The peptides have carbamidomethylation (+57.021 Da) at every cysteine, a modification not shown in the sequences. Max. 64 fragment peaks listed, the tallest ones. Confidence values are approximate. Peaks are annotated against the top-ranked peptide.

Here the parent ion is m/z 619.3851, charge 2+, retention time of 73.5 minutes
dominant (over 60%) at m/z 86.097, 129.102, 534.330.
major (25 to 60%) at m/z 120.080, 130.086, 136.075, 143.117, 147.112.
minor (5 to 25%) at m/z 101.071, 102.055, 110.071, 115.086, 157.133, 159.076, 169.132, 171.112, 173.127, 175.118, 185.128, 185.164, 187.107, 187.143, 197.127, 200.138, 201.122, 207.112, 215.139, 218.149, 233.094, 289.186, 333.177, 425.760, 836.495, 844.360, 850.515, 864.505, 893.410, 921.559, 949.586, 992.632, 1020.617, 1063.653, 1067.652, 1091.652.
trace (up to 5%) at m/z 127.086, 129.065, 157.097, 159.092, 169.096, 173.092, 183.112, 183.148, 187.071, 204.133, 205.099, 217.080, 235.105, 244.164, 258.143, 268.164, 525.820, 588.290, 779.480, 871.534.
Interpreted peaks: {"147.112": "y1 +K", "218.149": "y2 +A", "289.186": "y3 +A", "871.534": "y8", "1067.652": "y10 +PV", "534.330": "y10^2", "171.112": "b2 +GL", "268.164": "b3 +P", "836.495": "b8", "949.586": "b9 +I", "1020.617": "b10 +A", "1091.652": "b11 +A", "129.102": "y1-H2O", "130.086": "y1-NH3", "200.138": "y2-H2O", "201.122": "y2-NH3", "525.820": "y10-NH3^2", "143.117": "a2", "1063.653": "a11", "157.133": "int(AI-CO)", "169.132": "int(PV-CO)", "185.128": "int(AI)", "197.127": "int(PV)", "86.097": "imm(L/I)", "102.055": "imm(E)"}
Proposed sequence: GLPVLREAIAAK, 0.99
PTMs: none | Theoretical neutral mass: 1236.7554 Da | Precursor error: +0.2 ppm | Intensity explained: 63% | Cleavages seen: 7 of 11 | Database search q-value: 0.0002 | Measured neutral mass: 1236.756 Da | Residues whose order the peaks leave open: G1-L2, L5-A8

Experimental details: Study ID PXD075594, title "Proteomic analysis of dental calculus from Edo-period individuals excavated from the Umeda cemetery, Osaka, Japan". The sample: organism: Homo sapiens; material: dental calculus (archaeological). Protease for the digest: trypsin. Mass spectrometer Q Exactive Plus, fragmentation HCD.